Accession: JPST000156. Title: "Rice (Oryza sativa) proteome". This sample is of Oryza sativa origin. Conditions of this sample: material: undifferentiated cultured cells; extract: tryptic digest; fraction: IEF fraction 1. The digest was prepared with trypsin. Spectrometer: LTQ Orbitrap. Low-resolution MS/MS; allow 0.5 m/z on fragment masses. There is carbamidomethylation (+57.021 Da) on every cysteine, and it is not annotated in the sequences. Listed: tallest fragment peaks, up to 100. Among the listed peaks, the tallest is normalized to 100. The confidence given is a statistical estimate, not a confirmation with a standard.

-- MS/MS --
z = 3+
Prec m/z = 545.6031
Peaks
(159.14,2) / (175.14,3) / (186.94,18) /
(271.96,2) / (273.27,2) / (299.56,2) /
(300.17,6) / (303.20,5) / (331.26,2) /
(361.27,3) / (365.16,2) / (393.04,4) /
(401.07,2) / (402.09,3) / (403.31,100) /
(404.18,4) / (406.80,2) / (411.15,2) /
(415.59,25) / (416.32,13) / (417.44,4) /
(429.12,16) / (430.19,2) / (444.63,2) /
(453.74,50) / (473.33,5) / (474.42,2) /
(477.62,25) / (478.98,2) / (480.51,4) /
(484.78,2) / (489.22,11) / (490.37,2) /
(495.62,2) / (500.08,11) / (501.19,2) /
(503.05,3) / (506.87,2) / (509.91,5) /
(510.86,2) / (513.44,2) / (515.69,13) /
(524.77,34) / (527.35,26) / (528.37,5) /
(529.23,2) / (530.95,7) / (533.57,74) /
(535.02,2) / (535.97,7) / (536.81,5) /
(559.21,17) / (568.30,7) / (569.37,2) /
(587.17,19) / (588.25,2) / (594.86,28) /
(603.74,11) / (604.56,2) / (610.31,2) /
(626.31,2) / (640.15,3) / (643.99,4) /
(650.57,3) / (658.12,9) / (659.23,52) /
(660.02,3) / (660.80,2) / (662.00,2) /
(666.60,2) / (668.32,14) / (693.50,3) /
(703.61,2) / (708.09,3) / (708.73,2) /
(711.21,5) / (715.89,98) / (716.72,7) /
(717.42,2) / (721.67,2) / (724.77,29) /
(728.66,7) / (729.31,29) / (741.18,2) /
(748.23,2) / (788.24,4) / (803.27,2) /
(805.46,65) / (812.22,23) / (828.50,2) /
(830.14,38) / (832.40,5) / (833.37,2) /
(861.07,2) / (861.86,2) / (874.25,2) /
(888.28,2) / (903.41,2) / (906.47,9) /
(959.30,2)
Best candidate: GELEASAATPYELQR [0.99]
Modified residues: none
Matched intensity: 74%
Cleavages seen: 11 of 14
Measured neutral mass: 1633.787 Da
Identified fragments: y1+ (175.14), y2+ (303.20), y3+ (416.32), y6+ (805.46), y6++ (403.31), y7+ (906.47), y7++ (453.74), y8++ (489.22), y9++ (524.77), y10++ (568.30), y11++ (603.74), y12++ (668.32), y13++ (724.77), b2+ (186.94), b3+ (300.17), b4+ (429.12), b5+ (500.08), b6+ (587.17), b7+ (658.12), b8+ (729.31), b9+ (830.14), b9++ (415.59), y4-H2O+ (527.35), y9-H2O++ (515.69), y11-H2O++ (594.86), y12-H2O++ (659.23), y13-H2O++ (715.89), b9-H2O+ (812.22), a6+ or y10-H2O++ (559.21), y3+ isotope (417.44), b4+ isotope (430.19), b5+ isotope (501.19), y4-H2O+ isotope (528.37), b6+ isotope (588.25)